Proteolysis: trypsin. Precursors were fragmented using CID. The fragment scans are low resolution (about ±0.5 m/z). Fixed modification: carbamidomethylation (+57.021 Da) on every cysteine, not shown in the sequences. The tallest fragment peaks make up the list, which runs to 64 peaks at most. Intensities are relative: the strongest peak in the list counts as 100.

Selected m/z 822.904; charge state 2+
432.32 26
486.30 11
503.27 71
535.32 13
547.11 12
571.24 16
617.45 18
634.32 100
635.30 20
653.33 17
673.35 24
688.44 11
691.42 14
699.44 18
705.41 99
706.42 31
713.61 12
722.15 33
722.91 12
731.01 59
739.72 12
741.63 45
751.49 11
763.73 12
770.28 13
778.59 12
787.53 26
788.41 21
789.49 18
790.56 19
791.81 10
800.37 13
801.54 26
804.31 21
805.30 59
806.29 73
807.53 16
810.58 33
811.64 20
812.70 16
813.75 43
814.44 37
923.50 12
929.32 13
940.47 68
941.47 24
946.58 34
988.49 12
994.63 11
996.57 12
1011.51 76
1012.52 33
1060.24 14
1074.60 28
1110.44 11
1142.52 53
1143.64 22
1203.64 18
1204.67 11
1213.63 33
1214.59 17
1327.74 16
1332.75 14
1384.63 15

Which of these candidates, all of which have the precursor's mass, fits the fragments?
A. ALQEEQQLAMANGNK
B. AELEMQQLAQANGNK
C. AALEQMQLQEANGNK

Candidate A: ALQEEQQLAMANGNK. Matched ions (b and y): 18 for A, 8 for B and 8 for C.

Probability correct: 99%
Peaks accounted for: y4 432.32; y5-NH3 486.30; y5 503.27; b5 571.24; y6 634.32; y6 M+1 635.30; b6 699.44; y7 705.41; y7 M+1 706.42; y13++ 731.01; y14++ 787.53; prec-H2O++ 813.75; b8-NH3 923.50; b8 940.47; b8 M+1 941.47; y9 946.58; b9 1011.51; b9 M+1 1012.52; y10 1074.60; b10 1142.52; b10 M+1 1143.64; y11 1203.64; y11 M+1 1204.67; b11 1213.63; b11 M+1 1214.59; b12 1327.74; y12 1332.75; b13 1384.63